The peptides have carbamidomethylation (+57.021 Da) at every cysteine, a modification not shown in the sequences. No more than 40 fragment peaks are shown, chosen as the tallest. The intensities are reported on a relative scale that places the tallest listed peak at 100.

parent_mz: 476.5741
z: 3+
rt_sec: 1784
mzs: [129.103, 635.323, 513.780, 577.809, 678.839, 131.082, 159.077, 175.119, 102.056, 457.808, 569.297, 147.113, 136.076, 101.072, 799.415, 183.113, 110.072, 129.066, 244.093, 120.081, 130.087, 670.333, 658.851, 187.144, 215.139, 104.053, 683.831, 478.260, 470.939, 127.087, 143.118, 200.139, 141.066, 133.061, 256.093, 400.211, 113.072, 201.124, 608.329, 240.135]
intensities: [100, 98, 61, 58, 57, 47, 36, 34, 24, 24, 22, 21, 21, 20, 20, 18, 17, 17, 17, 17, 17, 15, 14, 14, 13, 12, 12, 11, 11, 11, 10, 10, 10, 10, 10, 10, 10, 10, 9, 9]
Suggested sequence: ASDQARPGPEIMR
ID confidence: 99%
Mods: none
Formula: C58H98N20O20S
Intensity explained: 57%
Bonds covered: 7 of 12
Protein: Separin (ESPL1, Q14674)
Protein positions: 1474-1486
Protein's organism: Homo sapiens
Fragment ions: imm Q at 101.072, imm E at 102.056, imm M at 104.053, a2 at 131.082, b2-H2O at 141.066, b2 at 159.077, y1 at 175.119, int DQ at 244.093, b3-H2O at 256.093, y7²⁺ at 400.211, y8²⁺ at 478.260, y9²⁺ at 513.780, y10-NH3²⁺ at 569.297, y10²⁺ at 577.809, y11²⁺ at 635.323, y12²⁺ at 678.839, y7 at 799.415

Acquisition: Sample origin: Homo sapiens. Sample conditions: strain: K562; material: cytoplasmic fraction; extract: total protein; method: nanoLC-MS/MS Q Exactive Plus, data-dependent. Digestion protease: trypsin. Fragmentation was done with HCD.